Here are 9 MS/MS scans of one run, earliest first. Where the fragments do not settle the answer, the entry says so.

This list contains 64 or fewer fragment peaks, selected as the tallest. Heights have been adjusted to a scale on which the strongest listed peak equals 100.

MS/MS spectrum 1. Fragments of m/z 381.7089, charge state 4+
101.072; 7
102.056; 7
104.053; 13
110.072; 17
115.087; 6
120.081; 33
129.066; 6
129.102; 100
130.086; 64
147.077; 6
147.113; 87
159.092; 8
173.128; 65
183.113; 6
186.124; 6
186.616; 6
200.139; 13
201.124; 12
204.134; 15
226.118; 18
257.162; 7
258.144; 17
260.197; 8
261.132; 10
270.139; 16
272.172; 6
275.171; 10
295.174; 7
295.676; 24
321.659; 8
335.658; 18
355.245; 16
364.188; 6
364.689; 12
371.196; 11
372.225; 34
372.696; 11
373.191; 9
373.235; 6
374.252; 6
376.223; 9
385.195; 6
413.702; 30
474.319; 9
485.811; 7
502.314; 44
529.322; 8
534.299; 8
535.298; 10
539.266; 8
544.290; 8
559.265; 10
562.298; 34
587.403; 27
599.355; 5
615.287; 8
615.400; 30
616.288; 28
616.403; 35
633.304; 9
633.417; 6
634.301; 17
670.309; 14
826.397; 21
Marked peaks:
| m/z | ion |
|---|---|
| 101.072 | imm(Q) |
| 104.053 | imm(M) |
| 110.072 | imm(H) |
| 129.102 | y1-H2O |
| 130.086 | y1-NH3 |
| 147.113 | y1 |
| 186.616 | y3(2+) |
| 257.162 | y2-H2O |
| 258.144 | y2-NH3 |
| 261.132 | b5-H2O(2+) |
| 270.139 | b5(2+) |
| 275.171 | y2 |
| 335.658 | b6(2+) |
| 372.225 | y3 |
| 385.195 | b7(2+) |
| 413.702 | b8(2+) |
| 539.266 | b5 |
| 599.355 | y5 |
| 670.309 | b6 |
| 826.397 | b8 |
Matches:
#1 RAHSSMVGVNLPQK	very high
Chemical formula: C64H110N22O19S
Calculated monoisotopic mass: 1522.8038 Da
Explained intensity: 43%
Protein match: Phosphoglycerate kinase 1 (Pgk1, P09411)
Stretches of unproven order: R1-S5, N10-L11

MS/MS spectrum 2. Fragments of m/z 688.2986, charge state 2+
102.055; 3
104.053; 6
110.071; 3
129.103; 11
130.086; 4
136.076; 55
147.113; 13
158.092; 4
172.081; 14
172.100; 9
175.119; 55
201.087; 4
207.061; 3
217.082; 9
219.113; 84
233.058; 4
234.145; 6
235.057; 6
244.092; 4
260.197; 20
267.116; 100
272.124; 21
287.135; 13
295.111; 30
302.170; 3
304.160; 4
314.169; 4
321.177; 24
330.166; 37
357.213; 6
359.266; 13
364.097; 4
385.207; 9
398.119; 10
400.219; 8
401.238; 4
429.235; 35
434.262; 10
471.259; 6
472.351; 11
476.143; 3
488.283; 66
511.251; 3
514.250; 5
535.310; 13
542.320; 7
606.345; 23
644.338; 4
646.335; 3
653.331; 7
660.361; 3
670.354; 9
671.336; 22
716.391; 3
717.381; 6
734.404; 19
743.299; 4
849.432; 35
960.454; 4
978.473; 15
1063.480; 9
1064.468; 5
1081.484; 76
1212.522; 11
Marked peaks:
| m/z | ion |
|---|---|
| 102.055 | imm(E) |
| 104.053 | imm(M) |
| 129.103 | y1-H2O |
| 130.086 | y1-NH3 |
| 136.076 | imm(Y) |
| 147.113 | y1 |
| 207.061 | int(MC-CO) |
| 233.058 | int(CE) |
| 234.145 | y2 |
| 235.057 | int(MC) |
| 244.092 | int(N(deam)Q) |
| 267.116 | a2 |
| 295.111 | b2 |
| 302.170 | int(TIS) |
| 321.177 | y3 |
| 364.097 | int(MCE) |
| 398.119 | b3 |
| 434.262 | y4 |
| 476.143 | int(CEN(deam)Q) |
| 535.310 | y5 |
| 606.345 | y6 |
| 716.391 | y7-H2O |
| 717.381 | y7-NH3 |
| 734.404 | y7 |
| 849.432 | y8 |
| 978.473 | y9 |
| 1063.480 | y10-H2O |
| 1081.484 | y10 |
| 1212.522 | y11 |
Matches:
#1 YMCEN(deam)QATISSK	very high
Chemical formula: C56H90N14O22S2
Calculated monoisotopic mass: 1374.5796 Da
Explained intensity: 50%
Protein match: Albumin (Alb, P07724)
Stretches of unproven order: none

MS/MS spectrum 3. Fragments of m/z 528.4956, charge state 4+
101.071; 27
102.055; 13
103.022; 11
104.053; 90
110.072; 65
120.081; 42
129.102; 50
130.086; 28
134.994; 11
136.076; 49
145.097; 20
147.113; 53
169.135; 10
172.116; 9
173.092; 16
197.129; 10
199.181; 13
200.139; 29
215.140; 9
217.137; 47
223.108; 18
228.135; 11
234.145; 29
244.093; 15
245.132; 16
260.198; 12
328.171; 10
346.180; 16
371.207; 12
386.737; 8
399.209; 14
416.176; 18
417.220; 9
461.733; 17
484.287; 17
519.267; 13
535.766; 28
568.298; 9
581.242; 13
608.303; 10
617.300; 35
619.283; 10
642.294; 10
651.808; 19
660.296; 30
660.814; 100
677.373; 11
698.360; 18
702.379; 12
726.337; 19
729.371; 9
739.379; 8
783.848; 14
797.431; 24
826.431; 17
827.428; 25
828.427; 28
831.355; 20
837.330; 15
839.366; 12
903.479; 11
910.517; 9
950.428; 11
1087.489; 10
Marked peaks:
| m/z | ion |
|---|---|
| 101.071 | imm(Q) |
| 102.055 | imm(E) |
| 104.053 | imm(M) |
| 110.072 | imm(H) |
| 129.102 | y1-H2O |
| 130.086 | y1-NH3 |
| 136.076 | imm(Y) |
| 145.097 | int(TA-CO) |
| 147.113 | y1 |
| 173.092 | int(TA) |
| 197.129 | int(LT-H2O) |
| 215.140 | int(LT) |
| 217.137 | a2 |
| 234.145 | y2 |
| 244.093 | int(QD) |
| 245.132 | b2 |
| 328.171 | b3-H2O |
| 346.180 | b3 |
| 371.207 | y3 |
| 399.209 | b4-H2O |
| 416.176 | int(TAQD) |
| 417.220 | b4 |
| 484.287 | y4 |
| 535.766 | y9(2+) |
| 617.300 | y10(2+) |
| 642.294 | b6-H2O |
| 651.808 | y11-H2O(2+) |
| 660.296 | b6 |
| 660.814 | y11(2+) |
| 726.337 | y12(2+) |
| 783.848 | y13(2+) |
| 839.366 | y14-NH3(2+) |
Matches:
#1 MLTAQDMSYDEARN(deam)LHSK	high
Chemical formula: C87H139N25O32S2
Calculated monoisotopic mass: 2109.9459 Da
Explained intensity: 66%
Protein match: Spectrin beta chain, non-erythrocytic 1 (Sptbn1, Q62261)
Stretches of unproven order: M1-L2, D10-N14

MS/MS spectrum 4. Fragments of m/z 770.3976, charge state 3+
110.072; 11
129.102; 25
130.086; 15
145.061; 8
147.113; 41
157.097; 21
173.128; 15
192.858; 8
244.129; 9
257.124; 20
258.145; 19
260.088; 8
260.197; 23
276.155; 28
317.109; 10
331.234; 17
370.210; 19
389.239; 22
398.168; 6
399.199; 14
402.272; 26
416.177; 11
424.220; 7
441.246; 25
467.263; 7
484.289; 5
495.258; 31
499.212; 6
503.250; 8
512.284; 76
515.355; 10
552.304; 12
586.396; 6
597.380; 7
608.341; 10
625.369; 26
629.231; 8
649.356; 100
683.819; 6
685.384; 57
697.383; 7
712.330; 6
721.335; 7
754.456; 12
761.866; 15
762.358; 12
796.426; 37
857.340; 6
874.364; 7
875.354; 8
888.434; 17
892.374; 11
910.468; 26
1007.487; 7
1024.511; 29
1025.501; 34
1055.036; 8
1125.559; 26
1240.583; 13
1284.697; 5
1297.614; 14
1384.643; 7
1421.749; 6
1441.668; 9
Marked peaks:
| m/z | ion |
|---|---|
| 110.072 | imm(H) |
| 129.102 | y1-H2O |
| 130.086 | y1-NH3 |
| 147.113 | y1 |
| 173.128 | a2 |
| 258.145 | b3 |
| 260.197 | y2 |
| 888.434 | y8 |
| 1007.487 | y9-H2O |
| 1025.501 | y9 |
| 1055.036 | y19(2+) |
| 1240.583 | y11 |
| 1284.697 | b12 |
| 1421.749 | b13 |
Matches:
#1 SLGETAQRLIQSHPESAEDLK	high
Chemical formula: C97H161N29O36
Calculated monoisotopic mass: 2308.1659 Da
Explained intensity: 22%
Protein match: Spectrin alpha chain, non-erythrocytic 1 (Sptan1, P16546)
Stretches of unproven order: S1-L2, E4-I10, Q11-S12, P14-D19

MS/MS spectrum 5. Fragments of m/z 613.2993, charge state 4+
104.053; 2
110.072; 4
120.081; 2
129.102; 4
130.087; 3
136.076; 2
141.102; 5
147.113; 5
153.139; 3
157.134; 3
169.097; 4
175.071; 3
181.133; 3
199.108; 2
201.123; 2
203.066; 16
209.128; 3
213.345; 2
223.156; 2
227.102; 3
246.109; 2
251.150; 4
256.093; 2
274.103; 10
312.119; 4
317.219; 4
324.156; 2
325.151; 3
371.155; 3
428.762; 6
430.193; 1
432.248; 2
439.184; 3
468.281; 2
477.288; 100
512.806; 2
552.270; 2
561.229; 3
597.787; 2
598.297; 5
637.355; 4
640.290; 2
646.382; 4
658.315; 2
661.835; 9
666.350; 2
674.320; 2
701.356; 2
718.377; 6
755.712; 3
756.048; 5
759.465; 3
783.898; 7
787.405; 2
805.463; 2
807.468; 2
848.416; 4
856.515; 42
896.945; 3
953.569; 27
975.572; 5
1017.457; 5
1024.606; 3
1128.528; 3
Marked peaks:
| m/z | ion |
|---|---|
| 104.053 | imm(M) |
| 120.081 | imm(F) |
| 129.102 | y1-H2O |
| 130.087 | y1-NH3 |
| 147.113 | y1 |
| 312.119 | b3-NH3 |
| 598.297 | y15(3+) |
| 640.290 | b6-H2O |
| 661.835 | y11(2+) |
| 718.377 | y12(2+) |
| 783.898 | y13(2+) |
| 848.416 | y14(2+) |
| 896.945 | y15(2+) |
| 1128.528 | b10 |
Matches:
#1 QEAELSPEMISSGSWRDRPFK	high
Chemical formula: C106H164N30O35S
Calculated monoisotopic mass: 2449.1696 Da
Explained intensity: 16%
Protein match: Phenylalanine--tRNA ligase alpha subunit (Farsa, Q8C0C7)
Stretches of unproven order: Q1-S6, S11-F20

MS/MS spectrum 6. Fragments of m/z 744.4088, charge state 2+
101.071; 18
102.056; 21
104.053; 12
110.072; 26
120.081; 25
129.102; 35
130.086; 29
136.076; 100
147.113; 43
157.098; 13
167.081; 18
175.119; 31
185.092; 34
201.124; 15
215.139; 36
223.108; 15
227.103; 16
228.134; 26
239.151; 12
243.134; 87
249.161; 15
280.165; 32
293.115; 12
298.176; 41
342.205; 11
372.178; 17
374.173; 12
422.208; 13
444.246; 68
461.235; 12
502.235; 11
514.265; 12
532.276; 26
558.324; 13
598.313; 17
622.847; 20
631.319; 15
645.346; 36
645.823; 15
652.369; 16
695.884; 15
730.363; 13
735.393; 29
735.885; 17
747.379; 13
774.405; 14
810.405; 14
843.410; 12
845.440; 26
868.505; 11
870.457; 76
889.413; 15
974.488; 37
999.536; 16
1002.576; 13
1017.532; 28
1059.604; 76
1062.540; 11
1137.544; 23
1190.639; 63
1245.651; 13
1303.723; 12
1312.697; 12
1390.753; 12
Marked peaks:
| m/z | ion |
|---|---|
| 102.056 | imm(E) |
| 104.053 | imm(M) |
| 129.102 | y1-H2O |
| 130.086 | y1-NH3 |
| 147.113 | y1 |
| 157.098 | a2 |
| 167.081 | b2-H2O |
| 185.092 | b2 |
| 280.165 | b3-H2O |
| 298.176 | b3 |
| 652.369 | y12(2+) |
| 695.884 | y13(2+) |
| 1002.576 | y9 |
| 1059.604 | y10 |
| 1190.639 | y11 |
| 1303.723 | y12 |
| 1390.753 | y13 |
Matches:
#1 PSIMGGMIVRIGEK	high
Chemical formula: C64H114N18O18S2
Calculated monoisotopic mass: 1486.8000 Da
Explained intensity: 30%
Protein match: ATP synthase peripheral stalk subunit OSCP, mitochondrial (Atp5po, Q9DB20)
Stretches of unproven order: G6-E13

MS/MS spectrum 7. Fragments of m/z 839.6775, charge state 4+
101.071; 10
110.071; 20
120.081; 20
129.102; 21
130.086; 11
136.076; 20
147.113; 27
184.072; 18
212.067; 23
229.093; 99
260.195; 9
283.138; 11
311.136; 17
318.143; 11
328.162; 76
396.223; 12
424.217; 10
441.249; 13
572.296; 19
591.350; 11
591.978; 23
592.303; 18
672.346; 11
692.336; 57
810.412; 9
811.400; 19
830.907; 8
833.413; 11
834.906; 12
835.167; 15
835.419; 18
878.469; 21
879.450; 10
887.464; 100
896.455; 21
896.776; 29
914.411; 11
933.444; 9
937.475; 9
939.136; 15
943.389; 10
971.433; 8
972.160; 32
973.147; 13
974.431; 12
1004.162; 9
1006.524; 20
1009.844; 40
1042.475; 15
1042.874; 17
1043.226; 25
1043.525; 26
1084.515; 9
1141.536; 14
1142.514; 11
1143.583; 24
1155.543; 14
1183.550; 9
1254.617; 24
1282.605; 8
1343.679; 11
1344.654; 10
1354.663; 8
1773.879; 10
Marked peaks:
| m/z | ion |
|---|---|
| 101.071 | imm(Q) |
| 110.071 | imm(H) |
| 129.102 | y1-H2O |
| 130.086 | y1-NH3 |
| 136.076 | imm(Y) |
| 147.113 | y1 |
| 212.067 | b2-NH3 |
| 229.093 | b2 |
| 260.195 | y2 |
| 311.136 | b3-NH3 |
| 318.143 | int(PGY) |
| 328.162 | b3 |
| 424.217 | b4-NH3 |
| 441.249 | b4 |
| 572.296 | y10(2+) |
| 591.350 | y5 |
| 591.978 | y16(3+) |
| 672.346 | y12(2+) |
| 810.412 | y14(2+) |
| 830.907 | b15-H2O(2+) |
| 835.167 | precursor-NH3(4+) |
| 835.419 | precursor-NH3(4+)+i |
| 878.469 | y8 |
| 887.464 | y16(2+) |
| 896.455 | y24(3+) |
| 939.136 | y25(3+) |
| 972.160 | y26(3+) |
| 1006.524 | y9 |
| 1009.844 | y27(3+) |
| 1042.874 | y28(3+) |
| 1143.583 | y10 |
| 1282.605 | b11 |
| 1343.679 | y12 |
Matches:
#1 NNVLVQPRDDMEAVPGYLSLHQTADVMTLK selected as M+1	very high
Chemical formula: C145H236N40O47S2
Calculated monoisotopic mass: 3353.6748 Da
Explained intensity: 63%
Protein match: Small G protein signaling modulator 1 (Sgsm1, Q8BPQ7)
Stretches of unproven order: P7-M11, E12-V14, P15-G16, Y17-L18, S19-L20, T23-D25, V26-T28

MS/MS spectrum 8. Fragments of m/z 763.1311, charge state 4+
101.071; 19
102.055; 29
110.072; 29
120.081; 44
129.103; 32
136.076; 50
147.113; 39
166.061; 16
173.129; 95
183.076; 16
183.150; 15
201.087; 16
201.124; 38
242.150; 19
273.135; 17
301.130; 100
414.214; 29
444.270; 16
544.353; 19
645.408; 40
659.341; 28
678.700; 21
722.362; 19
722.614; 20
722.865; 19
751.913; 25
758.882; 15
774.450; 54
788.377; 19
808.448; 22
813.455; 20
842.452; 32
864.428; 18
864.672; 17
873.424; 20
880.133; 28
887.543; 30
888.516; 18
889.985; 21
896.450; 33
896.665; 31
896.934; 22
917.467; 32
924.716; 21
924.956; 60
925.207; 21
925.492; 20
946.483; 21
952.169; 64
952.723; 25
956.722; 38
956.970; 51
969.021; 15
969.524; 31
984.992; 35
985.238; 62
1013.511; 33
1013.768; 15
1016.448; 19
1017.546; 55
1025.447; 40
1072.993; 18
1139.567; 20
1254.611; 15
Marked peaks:
| m/z | ion |
|---|---|
| 101.071 | imm(Q) |
| 102.055 | imm(E) |
| 110.072 | imm(H) |
| 129.103 | y1-H2O |
| 136.076 | imm(Y) |
| 147.113 | y1 |
| 273.135 | a2 |
| 301.130 | b2 |
| 414.214 | b3 |
| 444.270 | y7(2+) |
| 544.353 | y4 |
| 645.408 | y5 |
| 722.362 | y25(4+) |
| 722.614 | y25(4+)+i |
| 722.865 | y25(4+)+2i |
| 758.882 | precursor-NH3(4+) |
| 774.450 | y6 |
| 887.543 | y7 |
| 1016.448 | b18-H2O(2+) |
| 1025.447 | b18(2+) |
| 1072.993 | b19-H2O(2+) |
| 1254.611 | y22(2+) |
Matches:
#1 YHIQVCTTTPCM(ox)LRD(-h2o)SDSILETLQRK	very low
#2 YHIQVCTTTPCM(ox)LRDSD(-h2o)SILETLQRK	very low
#3 YHIQVCT(-h2o)TTPCM(ox)LRDSDSILETLQRK	very low
#4 YHIQVCTT(-h2o)TPCM(ox)LRDSDSILETLQRK	very low
The fragments leave the site open.

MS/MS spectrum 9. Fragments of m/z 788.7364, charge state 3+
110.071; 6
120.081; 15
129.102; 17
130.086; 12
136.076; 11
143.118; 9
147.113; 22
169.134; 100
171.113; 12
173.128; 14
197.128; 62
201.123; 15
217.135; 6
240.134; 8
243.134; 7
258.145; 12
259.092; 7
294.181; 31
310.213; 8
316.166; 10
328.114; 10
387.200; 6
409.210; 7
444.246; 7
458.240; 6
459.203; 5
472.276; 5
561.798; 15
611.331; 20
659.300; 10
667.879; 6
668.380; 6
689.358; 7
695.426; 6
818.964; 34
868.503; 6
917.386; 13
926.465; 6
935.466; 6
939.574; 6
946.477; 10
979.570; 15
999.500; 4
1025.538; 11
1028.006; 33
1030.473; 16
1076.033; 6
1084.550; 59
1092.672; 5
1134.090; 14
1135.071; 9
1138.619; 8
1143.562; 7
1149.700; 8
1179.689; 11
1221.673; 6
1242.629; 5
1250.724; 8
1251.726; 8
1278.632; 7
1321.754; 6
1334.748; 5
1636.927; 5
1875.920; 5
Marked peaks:
| m/z | ion |
|---|---|
| 120.081 | imm(F) |
| 129.102 | y1-H2O |
| 130.086 | y1-NH3 |
| 136.076 | imm(Y) |
| 143.118 | int(LG-CO) |
| 147.113 | y1 |
| 169.134 | a2 |
| 171.113 | int(LG) |
| 197.128 | b2 |
| 243.134 | int(LE) |
| 259.092 | int(EE) |
| 294.181 | y2 |
| 310.213 | b3 |
| 409.210 | y3 |
| 459.203 | y7(2+) |
| 561.798 | b10(2+) |
| 611.331 | b11(2+) |
| 659.300 | y5 |
| 667.879 | b12(2+) |
| 668.380 | b12(2+)+i |
| 917.386 | y7 |
| 926.465 | y15-NH3(2+) |
| 999.500 | y16(2+) |
| 1028.006 | y17(2+) |
| 1030.473 | y8 |
| 1076.033 | y18-NH3(2+) |
| 1084.550 | y18(2+) |
| 1134.090 | y19(2+) |
| 1143.562 | y9 |
| 1221.673 | b11 |
| 1242.629 | y10 |
| 1334.748 | b12 |
Matches:
#1 PVLGENNRLEVIIEESYDFK	high
Chemical formula: C106H166N26O35
Calculated monoisotopic mass: 2363.2009 Da
Explained intensity: 66%
Stretches of unproven order: E5-E10, S16-Y17

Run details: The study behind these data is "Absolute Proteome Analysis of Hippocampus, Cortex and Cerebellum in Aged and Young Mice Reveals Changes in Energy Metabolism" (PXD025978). Origin (species): Mus musculus. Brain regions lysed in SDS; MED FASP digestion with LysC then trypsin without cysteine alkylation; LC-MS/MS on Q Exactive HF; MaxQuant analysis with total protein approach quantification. The protein sample was treated with trypsin for digestion. Fragmentation: HCD; instrument: Q Exactive HF.